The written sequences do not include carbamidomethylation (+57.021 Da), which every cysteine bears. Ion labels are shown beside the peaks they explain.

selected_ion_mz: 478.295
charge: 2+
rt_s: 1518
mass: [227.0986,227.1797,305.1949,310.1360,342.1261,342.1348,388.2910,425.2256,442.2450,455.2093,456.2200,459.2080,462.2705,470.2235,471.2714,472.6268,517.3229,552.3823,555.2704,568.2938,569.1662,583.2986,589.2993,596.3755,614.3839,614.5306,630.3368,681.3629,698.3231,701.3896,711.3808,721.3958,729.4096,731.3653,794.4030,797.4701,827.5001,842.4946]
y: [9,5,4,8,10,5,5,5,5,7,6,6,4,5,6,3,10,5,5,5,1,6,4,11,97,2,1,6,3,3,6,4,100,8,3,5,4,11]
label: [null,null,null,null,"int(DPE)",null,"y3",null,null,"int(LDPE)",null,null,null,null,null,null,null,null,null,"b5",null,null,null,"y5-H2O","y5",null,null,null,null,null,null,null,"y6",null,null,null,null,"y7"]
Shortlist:
#1 LLDPELKK (99%)
Elemental formula: C44H78N10O13
Bonds covered: 4 of 7
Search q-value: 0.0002
From protein: 1,4-dihydroxy-2-naphthoate octaprenyltransferase (menA, A0A1M5V016)
Taxon: Flavobacterium johnsoniae
Neutral mass: 954.575 Da

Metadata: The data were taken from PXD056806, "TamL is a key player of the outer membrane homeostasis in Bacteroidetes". The sample was sourced from Flavobacterium johnsoniae. Sample details: medium: CYE medium. The protein sample was treated with trypsin for digestion. Mass spectrometer used: timsTOF Pro.